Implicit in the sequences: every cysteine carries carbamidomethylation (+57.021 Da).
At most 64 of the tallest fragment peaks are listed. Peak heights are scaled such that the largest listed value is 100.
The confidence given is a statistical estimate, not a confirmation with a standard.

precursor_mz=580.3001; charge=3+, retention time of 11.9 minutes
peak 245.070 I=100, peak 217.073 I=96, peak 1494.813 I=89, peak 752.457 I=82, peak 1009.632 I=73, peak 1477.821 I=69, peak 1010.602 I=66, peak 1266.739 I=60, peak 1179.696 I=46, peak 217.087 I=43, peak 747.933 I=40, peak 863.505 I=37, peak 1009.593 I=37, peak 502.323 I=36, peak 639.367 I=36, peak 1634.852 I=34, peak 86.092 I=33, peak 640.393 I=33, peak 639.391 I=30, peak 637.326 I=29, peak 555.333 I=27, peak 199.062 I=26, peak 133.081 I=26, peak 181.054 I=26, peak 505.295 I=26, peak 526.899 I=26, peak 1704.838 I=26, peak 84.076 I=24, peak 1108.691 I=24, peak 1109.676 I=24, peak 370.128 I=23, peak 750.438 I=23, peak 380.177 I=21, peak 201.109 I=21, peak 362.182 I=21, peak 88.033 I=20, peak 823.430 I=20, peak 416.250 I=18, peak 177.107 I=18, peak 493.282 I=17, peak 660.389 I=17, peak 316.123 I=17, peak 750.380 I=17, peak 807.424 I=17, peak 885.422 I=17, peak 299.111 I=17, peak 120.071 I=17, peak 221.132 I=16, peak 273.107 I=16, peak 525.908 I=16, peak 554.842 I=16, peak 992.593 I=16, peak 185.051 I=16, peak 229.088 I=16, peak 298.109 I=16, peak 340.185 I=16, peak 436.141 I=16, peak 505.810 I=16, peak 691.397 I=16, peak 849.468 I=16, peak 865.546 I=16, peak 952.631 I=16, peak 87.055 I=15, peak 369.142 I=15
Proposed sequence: DENNSAVGSLLHELLK - possible, 55%; alternatively DENNSAVGSLIHELLK - possible, 40%
The sequence fits with Ile and with Leu.
Marked peaks, assuming the first:
1494.813,y14
752.457,y6
1477.821,y14-NH3
1266.739,y12
1179.696,y11
1009.593,y9
502.323,y4
639.391,y5
1108.691,y10
316.123,internal NNS
554.842,y10(2+)
992.593,y9-NH3
865.546,y7
87.055,imm. N

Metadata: Bacterial cell lysates digested with trypsin, with phosphopeptide analysis; LC-MS/MS on Q Exactive and TripleTOF 5600 instruments. The peptides come from proteins digested with trypsin.